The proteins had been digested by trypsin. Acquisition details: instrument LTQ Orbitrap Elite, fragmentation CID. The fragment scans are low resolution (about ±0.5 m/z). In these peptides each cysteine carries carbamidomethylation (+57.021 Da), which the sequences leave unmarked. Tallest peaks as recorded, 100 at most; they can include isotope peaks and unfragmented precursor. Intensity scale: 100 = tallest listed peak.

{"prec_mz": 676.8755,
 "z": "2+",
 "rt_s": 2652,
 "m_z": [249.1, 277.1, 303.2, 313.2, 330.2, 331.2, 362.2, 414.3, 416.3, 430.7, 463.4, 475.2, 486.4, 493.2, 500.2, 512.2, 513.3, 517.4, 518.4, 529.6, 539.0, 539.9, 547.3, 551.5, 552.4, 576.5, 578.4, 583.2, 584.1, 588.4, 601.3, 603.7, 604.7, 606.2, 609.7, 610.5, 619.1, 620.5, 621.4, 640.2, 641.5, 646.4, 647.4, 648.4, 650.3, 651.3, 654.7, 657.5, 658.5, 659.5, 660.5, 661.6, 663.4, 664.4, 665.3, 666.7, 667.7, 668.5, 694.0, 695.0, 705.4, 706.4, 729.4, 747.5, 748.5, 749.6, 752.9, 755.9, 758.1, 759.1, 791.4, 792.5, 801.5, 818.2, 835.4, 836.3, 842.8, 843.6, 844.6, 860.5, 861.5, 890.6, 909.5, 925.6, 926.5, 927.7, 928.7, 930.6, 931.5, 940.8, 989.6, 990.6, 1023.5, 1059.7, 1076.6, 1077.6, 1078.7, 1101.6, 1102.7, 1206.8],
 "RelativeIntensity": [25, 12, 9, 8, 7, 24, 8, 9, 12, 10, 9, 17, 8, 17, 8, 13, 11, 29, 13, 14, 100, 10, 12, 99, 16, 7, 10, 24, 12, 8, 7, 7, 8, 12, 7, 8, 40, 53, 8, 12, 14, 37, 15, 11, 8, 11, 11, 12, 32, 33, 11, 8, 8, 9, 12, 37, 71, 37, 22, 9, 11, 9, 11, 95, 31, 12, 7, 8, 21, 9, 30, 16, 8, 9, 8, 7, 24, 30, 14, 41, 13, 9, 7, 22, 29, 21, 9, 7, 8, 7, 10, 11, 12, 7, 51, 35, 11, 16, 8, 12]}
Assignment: LYSELTETLRK
Match confidence: 99%
Mods: none
Chemical formula: C60H101N15O20
Intensity explained: 40%
Backbone bonds with an ion: 10 of 10
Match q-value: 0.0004
Peak annotations:
a2: 249.1
b2: 277.1
y2: 303.2
y3: 416.3
b4-H2O: 475.2
b4: 493.2
y4: 517.4
y4 M+1: 518.4
y9(2+): 539.0
b5-H2O: 588.4
y10(2+): 620.5
y5: 646.4
y5 M+1: 647.4
precursor-H2O(2+): 667.7
y6-H2O: 729.4
y6: 747.5
y6 M+1: 748.5
y7: 860.5
y7 M+1: 861.5
a8: 909.5
y8: 989.6
y9-NH3: 1059.7
y9: 1076.6
y9 M+1: 1077.6
b10: 1206.8